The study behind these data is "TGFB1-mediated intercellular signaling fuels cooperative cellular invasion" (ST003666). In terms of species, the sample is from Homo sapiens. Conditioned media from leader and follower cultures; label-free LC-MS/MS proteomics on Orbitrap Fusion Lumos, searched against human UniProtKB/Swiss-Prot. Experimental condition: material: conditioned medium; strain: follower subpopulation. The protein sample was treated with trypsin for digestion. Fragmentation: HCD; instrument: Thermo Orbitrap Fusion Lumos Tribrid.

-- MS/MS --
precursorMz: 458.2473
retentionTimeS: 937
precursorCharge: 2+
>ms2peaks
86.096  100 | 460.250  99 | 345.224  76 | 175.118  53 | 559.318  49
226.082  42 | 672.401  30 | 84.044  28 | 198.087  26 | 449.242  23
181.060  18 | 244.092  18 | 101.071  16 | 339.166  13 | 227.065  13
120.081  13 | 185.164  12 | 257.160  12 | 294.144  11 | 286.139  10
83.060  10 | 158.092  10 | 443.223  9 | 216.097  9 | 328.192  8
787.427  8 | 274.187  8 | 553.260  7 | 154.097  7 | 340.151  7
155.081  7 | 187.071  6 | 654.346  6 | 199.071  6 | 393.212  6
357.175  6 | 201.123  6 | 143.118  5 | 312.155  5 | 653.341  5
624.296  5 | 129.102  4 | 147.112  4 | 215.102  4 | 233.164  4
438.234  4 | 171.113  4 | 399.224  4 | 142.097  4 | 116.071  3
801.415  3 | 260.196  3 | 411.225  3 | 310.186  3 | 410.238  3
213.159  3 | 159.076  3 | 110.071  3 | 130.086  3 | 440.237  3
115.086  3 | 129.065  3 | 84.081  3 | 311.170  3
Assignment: QDLVDAVR [near certain]
Theoretical neutral mass: 914.4821 Da; Mass error: -2.3 ppm; Backbone bonds with an ion: 7 of 7; From protein: Thrombospondin-1 (THBS1, P07996); Organism: Homo sapiens; Residues whose order the peaks leave open: none
Assigned peaks: {"175.118": "y1", "274.187": "y2", "345.224": "y3", "460.250": "y4", "559.318": "y5", "672.401": "y6", "787.427": "y7", "244.092": "b2", "357.175": "b3", "158.092": "y1-NH3", "257.160": "y2-NH3", "443.223": "y4-NH3", "226.082": "b2-H2O", "227.065": "b2-NH3", "339.166": "b3-H2O", "340.151": "b3-NH3", "438.234": "b4-H2O", "553.260": "b5-H2O", "624.296": "b6-H2O", "101.071": "a1", "216.097": "a2", "449.242": "precursor-H2O^2", "143.118": "int(AV-CO)", "159.076": "int(DA-CO)", "171.113": "int(AV)", "185.164": "int(LV-CO)", "187.071": "int(DA)", "213.159": "int(LV)", "215.102": "int(VD)", "286.139": "int(VDA)", "399.224": "int(LVDA)", "84.044": "Q-NH3 immonium", "86.096": "L/I immonium"}